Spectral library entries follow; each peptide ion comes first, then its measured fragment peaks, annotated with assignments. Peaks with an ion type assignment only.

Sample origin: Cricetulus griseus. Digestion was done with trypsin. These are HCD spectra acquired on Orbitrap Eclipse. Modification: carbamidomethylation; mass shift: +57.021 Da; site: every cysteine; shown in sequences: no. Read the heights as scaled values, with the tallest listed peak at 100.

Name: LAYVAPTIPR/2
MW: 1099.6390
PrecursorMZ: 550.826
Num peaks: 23
136.0756 86 immonium Y
143.1176 5 int VA-CO
157.1330 21 a2
171.1119 6 int VA
175.1197 10 y1
185.1280 30 b2
187.1440 12 int TI-CO
215.1400 4 int TI
235.1438 28 int YV-CO
255.1456 6 y2-NH3
263.1385 22 int YV
272.1721 8 y2
292.1808 19 y5(2+)
327.7022 5 y6(2+)
334.1771 14 int AYV
348.1919 30 b3
405.2129 4 int AYVA
486.3029 4 y4
583.3549 100 y5
654.3906 95 y6
753.4632 44 y7
916.5211 31 y8
987.5613 13 y9
How sure: 0.99